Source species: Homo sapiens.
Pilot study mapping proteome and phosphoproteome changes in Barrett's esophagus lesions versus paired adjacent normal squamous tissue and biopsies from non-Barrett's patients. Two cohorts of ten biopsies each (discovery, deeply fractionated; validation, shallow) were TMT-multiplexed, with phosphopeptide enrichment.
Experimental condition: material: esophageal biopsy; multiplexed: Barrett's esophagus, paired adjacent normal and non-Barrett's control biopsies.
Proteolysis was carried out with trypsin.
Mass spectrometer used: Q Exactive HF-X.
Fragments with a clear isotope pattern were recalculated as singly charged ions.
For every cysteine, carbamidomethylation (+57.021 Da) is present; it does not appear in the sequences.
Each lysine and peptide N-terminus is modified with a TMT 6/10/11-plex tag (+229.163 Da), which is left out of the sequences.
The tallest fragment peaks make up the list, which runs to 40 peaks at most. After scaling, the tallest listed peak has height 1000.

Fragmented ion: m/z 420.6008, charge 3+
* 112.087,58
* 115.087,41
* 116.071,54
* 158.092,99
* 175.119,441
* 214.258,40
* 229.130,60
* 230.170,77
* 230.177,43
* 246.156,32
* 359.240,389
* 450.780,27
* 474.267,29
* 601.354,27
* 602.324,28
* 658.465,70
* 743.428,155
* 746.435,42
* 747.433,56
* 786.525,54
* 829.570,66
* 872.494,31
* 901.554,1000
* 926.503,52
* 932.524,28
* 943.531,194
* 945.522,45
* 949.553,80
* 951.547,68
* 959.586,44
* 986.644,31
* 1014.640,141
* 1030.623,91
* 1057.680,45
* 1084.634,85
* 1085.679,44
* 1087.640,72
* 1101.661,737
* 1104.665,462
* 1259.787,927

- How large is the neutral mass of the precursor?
  1258.781 Da, obtained as 3 × (m/z − 1.00728).

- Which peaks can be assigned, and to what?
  {"y1 +R": 175.119, "y2 +A": 246.156, "y3 +L": 359.240, "y4 +D": 474.267, "y5 +Q": 602.324, "y6 +K": 959.586, "b2 +AK": 658.465, "b3 +Q": 786.525, "b4 +D": 901.554, "b5 +L": 1014.640, "b6 +A": 1085.679, "y1-NH3": 158.092, "y2-NH3": 229.130, "a5": 986.644, "a6": 1057.680, "parent": 1259.787, "int. KQD": 601.354, "imm. R-NH3": 112.087, "tag ion": 230.170}

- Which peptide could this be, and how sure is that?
  AKQDLAR [99%]

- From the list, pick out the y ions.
  y1, y2, y3, y4, y5 and y6.

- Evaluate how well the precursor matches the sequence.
  Error +3.4 ppm vs. calculated m/z 420.5994.